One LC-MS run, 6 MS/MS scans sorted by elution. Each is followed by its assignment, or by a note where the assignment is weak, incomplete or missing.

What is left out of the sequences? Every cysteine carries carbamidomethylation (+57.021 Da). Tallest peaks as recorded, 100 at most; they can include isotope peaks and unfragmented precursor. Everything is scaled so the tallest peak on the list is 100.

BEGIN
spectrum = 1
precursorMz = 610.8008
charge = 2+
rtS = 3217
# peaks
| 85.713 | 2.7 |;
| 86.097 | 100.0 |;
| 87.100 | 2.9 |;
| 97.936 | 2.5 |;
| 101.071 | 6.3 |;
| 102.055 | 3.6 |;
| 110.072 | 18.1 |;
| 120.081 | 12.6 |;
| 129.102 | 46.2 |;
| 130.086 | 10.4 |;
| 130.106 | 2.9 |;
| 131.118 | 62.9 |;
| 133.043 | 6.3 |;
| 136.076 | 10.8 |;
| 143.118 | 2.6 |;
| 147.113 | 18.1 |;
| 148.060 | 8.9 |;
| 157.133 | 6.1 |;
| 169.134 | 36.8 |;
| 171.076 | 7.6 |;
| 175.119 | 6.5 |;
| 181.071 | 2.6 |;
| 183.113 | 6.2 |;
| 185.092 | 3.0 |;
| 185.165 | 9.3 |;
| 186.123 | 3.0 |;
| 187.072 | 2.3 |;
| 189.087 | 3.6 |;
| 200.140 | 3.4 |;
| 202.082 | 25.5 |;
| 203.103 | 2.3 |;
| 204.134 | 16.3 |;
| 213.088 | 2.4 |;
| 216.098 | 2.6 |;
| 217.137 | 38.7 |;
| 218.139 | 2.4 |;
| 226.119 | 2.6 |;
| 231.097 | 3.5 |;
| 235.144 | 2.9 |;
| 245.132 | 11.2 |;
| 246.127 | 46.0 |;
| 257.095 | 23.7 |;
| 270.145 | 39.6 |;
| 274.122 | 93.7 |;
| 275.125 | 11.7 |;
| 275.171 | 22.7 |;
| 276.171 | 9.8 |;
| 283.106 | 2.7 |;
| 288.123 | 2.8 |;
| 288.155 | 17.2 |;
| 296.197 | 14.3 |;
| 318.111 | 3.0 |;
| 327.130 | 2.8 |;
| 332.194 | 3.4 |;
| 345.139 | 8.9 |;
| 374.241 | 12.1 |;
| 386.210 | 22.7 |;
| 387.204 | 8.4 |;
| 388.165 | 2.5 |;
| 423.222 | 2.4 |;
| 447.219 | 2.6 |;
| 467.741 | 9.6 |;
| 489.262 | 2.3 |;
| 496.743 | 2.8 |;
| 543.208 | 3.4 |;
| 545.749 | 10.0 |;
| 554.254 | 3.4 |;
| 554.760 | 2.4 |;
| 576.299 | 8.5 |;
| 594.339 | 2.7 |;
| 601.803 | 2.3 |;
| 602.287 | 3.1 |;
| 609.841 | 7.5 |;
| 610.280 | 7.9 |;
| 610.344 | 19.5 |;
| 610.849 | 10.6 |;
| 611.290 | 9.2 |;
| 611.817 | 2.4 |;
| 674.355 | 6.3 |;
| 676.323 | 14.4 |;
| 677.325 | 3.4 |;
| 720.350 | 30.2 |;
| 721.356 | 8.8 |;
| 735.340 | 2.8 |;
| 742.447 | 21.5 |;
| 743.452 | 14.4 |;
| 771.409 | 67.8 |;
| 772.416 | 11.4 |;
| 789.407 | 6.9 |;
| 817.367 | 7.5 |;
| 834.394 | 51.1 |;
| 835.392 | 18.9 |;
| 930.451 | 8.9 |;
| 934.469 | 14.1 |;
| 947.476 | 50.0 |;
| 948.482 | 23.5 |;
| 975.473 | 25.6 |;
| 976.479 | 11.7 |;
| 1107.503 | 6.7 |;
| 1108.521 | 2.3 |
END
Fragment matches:
147.113 → y1
204.134 → y2
275.171 → y3
374.241 → y4
489.262 → y5
576.299 → y6
720.350 → y8
834.394 → y9
947.476 → y10
1107.503 → y11
554.254 → y11(2+)
274.122 → b2
387.204 → b3
129.102 → y1-H2O
130.086 → y1-NH3
186.123 → y2-H2O
817.367 → y9-NH3
930.451 → y10-NH3
545.749 → y11-NH3(2+)
246.127 → a2
601.803 → parent-H2O(2+)
602.287 → parent-NH3(2+)
388.165 → internal CLN
86.097 → imm L/I
133.043 → imm C(cam)
87.100 → imm L/I M+1
130.106 → y1-H2O M+1
275.125 → b2 M+1
554.760 → y11(2+) M+1
721.356 → y8 M+1
835.392 → y9 M+1
948.482 → y10 M+1
Potential peptides:
  LCLNGSSDVAGK: 0.75
  something else: 0.25
Measured neutral mass: 1219.587 Da

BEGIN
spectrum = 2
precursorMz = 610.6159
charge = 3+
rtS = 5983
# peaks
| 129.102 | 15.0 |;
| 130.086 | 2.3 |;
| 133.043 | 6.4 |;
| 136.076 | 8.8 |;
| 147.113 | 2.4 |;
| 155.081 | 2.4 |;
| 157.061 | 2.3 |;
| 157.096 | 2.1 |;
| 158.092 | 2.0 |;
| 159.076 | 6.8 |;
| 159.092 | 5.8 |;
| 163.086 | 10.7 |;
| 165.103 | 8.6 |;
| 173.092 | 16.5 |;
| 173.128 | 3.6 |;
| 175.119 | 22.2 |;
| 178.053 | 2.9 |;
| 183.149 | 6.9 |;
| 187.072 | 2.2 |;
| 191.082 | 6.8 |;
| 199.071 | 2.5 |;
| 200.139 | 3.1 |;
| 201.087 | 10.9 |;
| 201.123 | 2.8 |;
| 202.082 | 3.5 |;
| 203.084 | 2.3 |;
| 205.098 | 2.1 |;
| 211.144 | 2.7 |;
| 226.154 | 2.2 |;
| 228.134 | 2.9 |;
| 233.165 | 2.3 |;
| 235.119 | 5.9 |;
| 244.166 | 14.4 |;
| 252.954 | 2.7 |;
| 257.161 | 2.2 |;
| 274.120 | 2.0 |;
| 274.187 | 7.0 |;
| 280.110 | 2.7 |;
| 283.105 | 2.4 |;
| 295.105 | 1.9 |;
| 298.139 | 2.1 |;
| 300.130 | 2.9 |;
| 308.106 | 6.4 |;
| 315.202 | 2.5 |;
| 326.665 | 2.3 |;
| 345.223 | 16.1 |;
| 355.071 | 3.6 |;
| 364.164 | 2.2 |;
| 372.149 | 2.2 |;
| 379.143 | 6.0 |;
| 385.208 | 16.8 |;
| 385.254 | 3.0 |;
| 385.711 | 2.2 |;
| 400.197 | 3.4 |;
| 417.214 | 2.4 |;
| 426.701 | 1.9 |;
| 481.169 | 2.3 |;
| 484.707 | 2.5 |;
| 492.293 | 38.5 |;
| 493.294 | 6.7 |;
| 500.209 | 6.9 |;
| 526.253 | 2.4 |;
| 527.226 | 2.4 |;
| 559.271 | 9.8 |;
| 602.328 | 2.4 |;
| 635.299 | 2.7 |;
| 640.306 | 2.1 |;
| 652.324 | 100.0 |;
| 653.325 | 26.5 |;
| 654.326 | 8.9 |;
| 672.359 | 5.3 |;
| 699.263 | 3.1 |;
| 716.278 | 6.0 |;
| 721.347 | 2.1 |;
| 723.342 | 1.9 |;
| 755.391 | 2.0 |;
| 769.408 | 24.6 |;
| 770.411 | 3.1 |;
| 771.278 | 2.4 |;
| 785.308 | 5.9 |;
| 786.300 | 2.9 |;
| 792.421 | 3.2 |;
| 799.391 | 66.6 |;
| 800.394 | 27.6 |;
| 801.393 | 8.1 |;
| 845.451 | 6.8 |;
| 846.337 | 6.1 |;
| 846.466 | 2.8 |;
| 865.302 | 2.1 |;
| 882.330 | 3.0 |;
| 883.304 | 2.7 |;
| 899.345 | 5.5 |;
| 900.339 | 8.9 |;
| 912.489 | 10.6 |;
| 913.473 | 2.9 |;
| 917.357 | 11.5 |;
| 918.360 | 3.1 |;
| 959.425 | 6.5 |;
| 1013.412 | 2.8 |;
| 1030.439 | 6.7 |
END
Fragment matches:
175.119 → y1
274.187 → y2
345.223 → y3
492.293 → y4
652.324 → y5
326.665 → y5(2+)
799.391 → y6
400.197 → y6(2+)
201.087 → b2
372.149 → b4
500.209 → b5
716.278 → b7
917.357 → b9
1030.439 → b10
158.092 → y1-NH3
257.161 → y2-NH3
635.299 → y5-NH3
699.263 → b7-NH3
785.308 → b8-H2O
899.345 → b9-H2O
900.339 → b9-NH3
1013.412 → b10-NH3
173.092 → a2
159.076 → internal EG-CO
187.072 → internal EG
200.139 → internal NL-CO
202.082 → internal SN
228.134 → internal NL
280.110 → internal FC-CO
300.130 → internal GNQ
308.106 → internal FC
379.143 → internal CFA
133.043 → imm C(cam)
493.294 → y4 M+1
653.325 → y5 M+1
654.326 → y5 M+2
800.394 → y6 M+1
801.393 → y6 M+2
918.360 → b9 M+1
Potential peptides:
  AEGNQSESNLFCFAVR isolated at M+1: 0.99
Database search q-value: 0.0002; Measured neutral mass: 1828.826 Da (M+1 peak)

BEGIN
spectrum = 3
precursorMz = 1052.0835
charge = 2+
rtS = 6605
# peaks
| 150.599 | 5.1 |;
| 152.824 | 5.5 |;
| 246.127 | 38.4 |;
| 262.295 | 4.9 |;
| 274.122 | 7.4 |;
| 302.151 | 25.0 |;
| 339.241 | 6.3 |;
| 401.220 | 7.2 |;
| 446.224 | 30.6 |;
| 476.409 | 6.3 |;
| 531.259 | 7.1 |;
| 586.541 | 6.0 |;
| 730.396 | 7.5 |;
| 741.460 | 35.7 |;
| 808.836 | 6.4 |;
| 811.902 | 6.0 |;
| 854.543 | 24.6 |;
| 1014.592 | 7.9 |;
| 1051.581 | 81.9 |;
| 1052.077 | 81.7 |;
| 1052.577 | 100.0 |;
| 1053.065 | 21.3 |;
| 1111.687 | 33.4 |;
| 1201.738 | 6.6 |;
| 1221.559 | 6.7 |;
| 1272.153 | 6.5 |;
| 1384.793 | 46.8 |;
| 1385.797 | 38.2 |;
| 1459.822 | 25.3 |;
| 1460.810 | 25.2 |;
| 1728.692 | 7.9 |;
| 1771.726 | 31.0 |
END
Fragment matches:
446.224 → y4
1459.822 → y13
302.151 → b3
401.220 → b4
1051.581 → parent(2+)
339.241 → internal PLK
1052.077 → parent(2+) M+1
1052.577 → parent(2+) M+2
Potential peptides:
  VMAVLEPLKVTITNFPSDK isolated at M+1: 0.60
  something else: 0.40
Measured neutral mass: 2102.152 Da (M+1 peak)

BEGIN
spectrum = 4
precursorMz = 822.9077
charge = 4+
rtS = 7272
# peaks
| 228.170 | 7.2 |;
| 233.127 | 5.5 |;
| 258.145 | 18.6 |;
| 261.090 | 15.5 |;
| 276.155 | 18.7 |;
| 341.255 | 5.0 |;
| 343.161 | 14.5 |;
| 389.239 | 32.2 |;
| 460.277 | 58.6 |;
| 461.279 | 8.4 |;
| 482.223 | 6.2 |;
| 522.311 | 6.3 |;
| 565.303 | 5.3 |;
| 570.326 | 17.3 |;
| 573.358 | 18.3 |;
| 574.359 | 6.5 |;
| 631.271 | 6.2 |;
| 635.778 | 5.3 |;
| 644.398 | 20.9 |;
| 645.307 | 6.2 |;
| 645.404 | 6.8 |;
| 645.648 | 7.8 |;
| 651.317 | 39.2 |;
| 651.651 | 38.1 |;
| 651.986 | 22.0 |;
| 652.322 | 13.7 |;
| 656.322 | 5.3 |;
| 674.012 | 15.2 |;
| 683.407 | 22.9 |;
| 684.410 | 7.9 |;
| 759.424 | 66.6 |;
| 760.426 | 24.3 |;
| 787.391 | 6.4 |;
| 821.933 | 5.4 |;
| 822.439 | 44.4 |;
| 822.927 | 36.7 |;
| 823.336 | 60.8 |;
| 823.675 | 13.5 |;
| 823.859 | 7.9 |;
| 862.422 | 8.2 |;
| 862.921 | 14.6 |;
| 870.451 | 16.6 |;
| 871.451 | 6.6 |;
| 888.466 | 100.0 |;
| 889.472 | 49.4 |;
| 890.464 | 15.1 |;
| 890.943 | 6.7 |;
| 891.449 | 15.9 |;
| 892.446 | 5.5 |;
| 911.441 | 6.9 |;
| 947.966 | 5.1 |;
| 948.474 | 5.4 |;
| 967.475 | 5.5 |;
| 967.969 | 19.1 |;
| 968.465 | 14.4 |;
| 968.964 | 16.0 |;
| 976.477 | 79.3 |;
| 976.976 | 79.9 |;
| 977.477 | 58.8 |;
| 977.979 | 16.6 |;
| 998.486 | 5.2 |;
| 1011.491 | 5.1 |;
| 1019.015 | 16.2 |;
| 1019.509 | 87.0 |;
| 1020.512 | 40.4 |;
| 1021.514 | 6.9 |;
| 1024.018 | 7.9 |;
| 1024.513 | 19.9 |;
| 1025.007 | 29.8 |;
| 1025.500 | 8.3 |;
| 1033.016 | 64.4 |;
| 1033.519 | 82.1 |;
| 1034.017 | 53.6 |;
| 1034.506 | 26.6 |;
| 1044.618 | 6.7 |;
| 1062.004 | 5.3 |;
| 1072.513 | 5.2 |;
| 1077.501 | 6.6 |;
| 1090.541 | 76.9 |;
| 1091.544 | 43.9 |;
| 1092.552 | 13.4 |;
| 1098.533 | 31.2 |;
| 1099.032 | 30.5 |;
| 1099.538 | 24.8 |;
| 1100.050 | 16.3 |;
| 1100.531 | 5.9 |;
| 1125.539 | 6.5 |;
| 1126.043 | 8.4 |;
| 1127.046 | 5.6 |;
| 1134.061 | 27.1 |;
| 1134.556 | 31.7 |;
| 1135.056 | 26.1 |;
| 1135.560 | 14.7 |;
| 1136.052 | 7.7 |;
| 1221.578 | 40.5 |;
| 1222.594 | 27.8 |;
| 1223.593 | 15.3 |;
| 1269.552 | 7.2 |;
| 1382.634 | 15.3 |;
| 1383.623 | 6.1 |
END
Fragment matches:
276.155 → y2
389.239 → y3
460.277 → y4
573.358 → y5
644.398 → y6
759.424 → y7
888.466 → y8
1019.509 → y9
1090.541 → y10
1221.578 → y11
228.170 → b2
341.255 → b3
570.326 → b5
683.407 → b6
862.422 → b14(2+)
890.943 → b15(2+)
947.966 → b16(2+)
976.477 → b17(2+)
651.317 → b17(3+)
1033.016 → b18(2+)
1098.533 → b19(2+)
1134.061 → b20(2+)
258.145 → y2-H2O
870.451 → y8-H2O
967.475 → b17-H2O(2+)
967.969 → b17-NH3(2+)
1024.018 → b18-H2O(2+)
1024.513 → b18-NH3(2+)
1125.539 → b20-NH3(2+)
261.090 → internal ME
343.161 → internal LND
461.279 → y4 M+1
574.359 → y5 M+1
645.404 → y6 M+1
651.651 → b17(3+) M+1
651.986 → b17(3+) M+2
652.322 → b17(3+) M+3
684.410 → b6 M+1
760.426 → y7 M+1
862.921 → b14(2+) M+1
871.451 → y8-H2O M+1
889.472 → y8 M+1
891.449 → b15(2+) M+1
948.474 → b16(2+) M+1
968.465 → b17-NH3(2+) M+1
968.964 → b17-NH3(2+) M+2
976.976 → b17(2+) M+1
977.477 → b17(2+) M+2
977.979 → b17(2+) M+3
1020.512 → y9 M+1
1021.514 → y9 M+2
1025.007 → b18-NH3(2+) M+1
1025.500 → b18-NH3(2+) M+2
1033.519 → b18(2+) M+1
1034.017 → b18(2+) M+2
1091.544 → y10 M+1
1092.552 → y10 M+2
1099.032 → b19(2+) M+1
1099.538 → b19(2+) M+2
1126.043 → b20-NH3(2+) M+1
1134.556 → b20(2+) M+1
1135.056 → b20(2+) M+2
1135.560 → b20(2+) M+3
Potential peptides:
  VKLNDIPTPCRDQWGNGLMAMEDALALEK isolated at M+3: 0.99
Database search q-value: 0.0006; Measured neutral mass: 3287.602 Da (M+3 peak)

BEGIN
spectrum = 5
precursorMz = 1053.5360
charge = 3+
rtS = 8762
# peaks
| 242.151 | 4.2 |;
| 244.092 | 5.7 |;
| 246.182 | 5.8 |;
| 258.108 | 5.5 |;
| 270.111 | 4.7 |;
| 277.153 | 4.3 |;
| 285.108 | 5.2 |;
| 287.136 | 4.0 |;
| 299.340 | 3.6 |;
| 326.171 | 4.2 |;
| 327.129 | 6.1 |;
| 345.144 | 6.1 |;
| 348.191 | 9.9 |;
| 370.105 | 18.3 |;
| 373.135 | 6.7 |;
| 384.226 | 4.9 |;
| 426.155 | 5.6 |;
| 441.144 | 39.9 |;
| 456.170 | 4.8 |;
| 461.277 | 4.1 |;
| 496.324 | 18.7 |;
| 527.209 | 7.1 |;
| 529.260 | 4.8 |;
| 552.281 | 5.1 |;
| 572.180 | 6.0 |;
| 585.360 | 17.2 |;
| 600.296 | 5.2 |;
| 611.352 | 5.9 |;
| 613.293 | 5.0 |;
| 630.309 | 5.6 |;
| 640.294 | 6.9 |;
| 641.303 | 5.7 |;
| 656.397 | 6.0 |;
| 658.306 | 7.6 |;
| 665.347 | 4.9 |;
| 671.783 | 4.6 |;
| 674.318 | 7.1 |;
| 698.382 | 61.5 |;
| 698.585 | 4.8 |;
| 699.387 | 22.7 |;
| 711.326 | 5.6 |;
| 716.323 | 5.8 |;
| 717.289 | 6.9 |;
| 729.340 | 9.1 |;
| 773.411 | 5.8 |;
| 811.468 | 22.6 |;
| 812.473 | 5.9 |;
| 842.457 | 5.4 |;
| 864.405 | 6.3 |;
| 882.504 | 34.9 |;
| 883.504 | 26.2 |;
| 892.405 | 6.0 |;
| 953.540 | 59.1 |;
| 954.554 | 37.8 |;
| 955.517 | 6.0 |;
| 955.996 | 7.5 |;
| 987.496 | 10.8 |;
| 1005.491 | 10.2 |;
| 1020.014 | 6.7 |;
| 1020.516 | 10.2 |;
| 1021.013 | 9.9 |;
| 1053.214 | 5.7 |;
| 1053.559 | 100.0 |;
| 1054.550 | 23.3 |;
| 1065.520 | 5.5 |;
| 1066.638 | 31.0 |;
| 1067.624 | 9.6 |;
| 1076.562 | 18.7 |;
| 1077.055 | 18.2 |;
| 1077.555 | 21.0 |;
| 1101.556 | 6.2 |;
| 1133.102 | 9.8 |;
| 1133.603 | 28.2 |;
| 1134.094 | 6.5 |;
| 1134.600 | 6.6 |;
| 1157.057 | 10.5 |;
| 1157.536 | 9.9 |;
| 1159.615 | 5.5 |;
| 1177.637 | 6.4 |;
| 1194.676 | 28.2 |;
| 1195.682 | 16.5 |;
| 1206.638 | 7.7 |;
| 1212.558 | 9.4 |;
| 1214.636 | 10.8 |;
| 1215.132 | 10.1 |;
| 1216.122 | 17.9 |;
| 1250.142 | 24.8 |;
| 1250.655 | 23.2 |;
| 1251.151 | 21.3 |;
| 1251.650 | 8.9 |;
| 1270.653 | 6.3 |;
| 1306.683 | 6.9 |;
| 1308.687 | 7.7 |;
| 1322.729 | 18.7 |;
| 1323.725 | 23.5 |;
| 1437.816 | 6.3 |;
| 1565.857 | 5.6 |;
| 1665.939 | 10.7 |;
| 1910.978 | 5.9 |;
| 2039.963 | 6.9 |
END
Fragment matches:
246.182 → y2
496.324 → y4
611.352 → y5
698.382 → y6
811.468 → y7
882.504 → y8
953.540 → y9
1066.638 → y10
1194.676 → y11
1322.729 → y12
1665.939 → y15
1020.014 → y18(2+)
1076.562 → y19(2+)
1133.102 → y20(2+)
1214.636 → y21(2+)
1250.142 → y22(2+)
1306.683 → y23(2+)
258.108 → b3
658.306 → b7
729.340 → b8
892.405 → b9
1005.491 → b10
426.155 → b5-H2O
527.209 → b6-H2O
640.294 → b7-H2O
711.326 → b8-H2O
630.309 → a7
864.405 → a9
242.151 → internal LQ
244.092 → internal EGG
277.153 → internal YL
348.191 → internal LAY
373.135 → internal EGGE
384.226 → internal QLAA
461.277 → internal LAYL
699.387 → y6 M+1
812.473 → y7 M+1
883.504 → y8 M+1
1020.516 → y18(2+) M+1
1021.013 → y18(2+) M+2
1077.055 → y19(2+) M+1
1077.555 → y19(2+) M+2
1133.603 → y20(2+) M+1
1195.682 → y11 M+1
1215.132 → y21(2+) M+1
1323.725 → y12 M+1
Potential peptides:
  AEGGETLAYLIEEDTELQQLAAISDHLVK isolated at M+2: 0.99
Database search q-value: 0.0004; Measured neutral mass: 3157.586 Da (M+2 peak)

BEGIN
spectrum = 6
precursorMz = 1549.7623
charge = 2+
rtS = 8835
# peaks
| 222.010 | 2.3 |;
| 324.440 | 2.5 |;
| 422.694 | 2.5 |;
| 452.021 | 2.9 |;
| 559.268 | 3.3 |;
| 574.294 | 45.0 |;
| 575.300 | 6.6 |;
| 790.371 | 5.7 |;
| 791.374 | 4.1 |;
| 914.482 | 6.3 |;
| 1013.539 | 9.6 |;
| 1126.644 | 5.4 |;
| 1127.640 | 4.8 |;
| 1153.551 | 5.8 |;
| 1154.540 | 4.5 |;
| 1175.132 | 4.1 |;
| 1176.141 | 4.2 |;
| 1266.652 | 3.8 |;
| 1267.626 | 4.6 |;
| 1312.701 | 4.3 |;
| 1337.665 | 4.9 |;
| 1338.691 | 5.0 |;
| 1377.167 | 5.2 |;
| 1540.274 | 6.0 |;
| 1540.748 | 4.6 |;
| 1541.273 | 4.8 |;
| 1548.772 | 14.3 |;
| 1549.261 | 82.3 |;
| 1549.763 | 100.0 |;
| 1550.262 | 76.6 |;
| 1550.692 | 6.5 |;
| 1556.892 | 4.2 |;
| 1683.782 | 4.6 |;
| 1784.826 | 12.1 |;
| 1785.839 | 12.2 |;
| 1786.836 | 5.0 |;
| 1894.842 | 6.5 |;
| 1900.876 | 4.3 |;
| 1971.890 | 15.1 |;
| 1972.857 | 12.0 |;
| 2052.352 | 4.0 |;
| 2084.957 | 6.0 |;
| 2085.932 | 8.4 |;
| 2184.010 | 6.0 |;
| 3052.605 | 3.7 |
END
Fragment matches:
574.294 → y5
790.371 → y7
1153.551 → y10
1337.665 → y12
1683.782 → y14
1784.826 → y15
914.482 → b8
1013.539 → b9
1126.644 → b10
1312.701 → b12
1548.772 → parent(2+)
575.300 → y5 M+1
791.374 → y7 M+1
1127.640 → b10 M+1
1549.261 → parent(2+) M+1
1549.763 → parent(2+) M+2
1550.262 → parent(2+) M+3
1785.839 → y15 M+1
1786.836 → y15 M+2
Potential peptides:
  LILSDDKEVLADTCWALSYLTDGVNER isolated at M+2: 0.90
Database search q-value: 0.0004; Measured neutral mass: 3097.510 Da (M+2 peak)

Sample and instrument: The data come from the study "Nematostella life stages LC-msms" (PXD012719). The biological source of the sample is Nematostella vectensis. Protein cleavage by trypsin. Fragmentation was carried out by HCD, with Q Exactive as the instrument.